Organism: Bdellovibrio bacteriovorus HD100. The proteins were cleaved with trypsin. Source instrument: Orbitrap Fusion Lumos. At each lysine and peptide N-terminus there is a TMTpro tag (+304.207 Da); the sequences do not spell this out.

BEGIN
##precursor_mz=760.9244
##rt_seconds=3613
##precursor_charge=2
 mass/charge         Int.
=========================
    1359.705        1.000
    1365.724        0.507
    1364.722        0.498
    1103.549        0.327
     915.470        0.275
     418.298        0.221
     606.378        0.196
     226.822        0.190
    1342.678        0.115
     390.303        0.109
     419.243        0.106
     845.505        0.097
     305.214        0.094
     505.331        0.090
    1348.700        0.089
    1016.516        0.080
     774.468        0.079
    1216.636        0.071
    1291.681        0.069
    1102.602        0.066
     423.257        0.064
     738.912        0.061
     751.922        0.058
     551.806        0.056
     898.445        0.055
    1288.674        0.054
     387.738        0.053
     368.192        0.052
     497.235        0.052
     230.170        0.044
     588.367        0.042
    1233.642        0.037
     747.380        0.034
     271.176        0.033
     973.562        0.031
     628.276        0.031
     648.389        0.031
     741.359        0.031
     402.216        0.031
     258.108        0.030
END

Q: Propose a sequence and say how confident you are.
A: LSTPAAQEMIR (very high)

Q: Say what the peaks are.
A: 419.243 (y3 +MIR); 747.380 (y6 +AQE); 915.470 (y8 +PA); 1016.516 (y9 +T); 1103.549 (y10 +S); 418.298 (b1 +L); 505.331 (b2 +S); 606.378 (b3 +T); 774.468 (b5 +PA); 845.505 (b6 +A); 973.562 (b7 +Q); 1102.602 (b8 +E); 1233.642 (b9 +M); 271.176 (y2-NH3); 402.216 (y3-NH3); 898.445 (y8-NH3); 588.367 (b3-H2O); 390.303 (a1); 751.922 (parent-H2O^2); 368.192 (internal PAAQ); 497.235 (internal PAAQE); 628.276 (internal PAAQEM); 305.214 (intact tag)

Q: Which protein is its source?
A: Component of the Tol biopolymer transport system (Bd2053, Q6MLF8), residues 599 to 609.

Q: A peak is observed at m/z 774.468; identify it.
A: The peak at m/z 774.468 is assigned to b5, which represents the first 5 residues (LSTPA), charge 1+.

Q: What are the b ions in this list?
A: b1, b2, b3, b5, b6, b7, b8 and b9.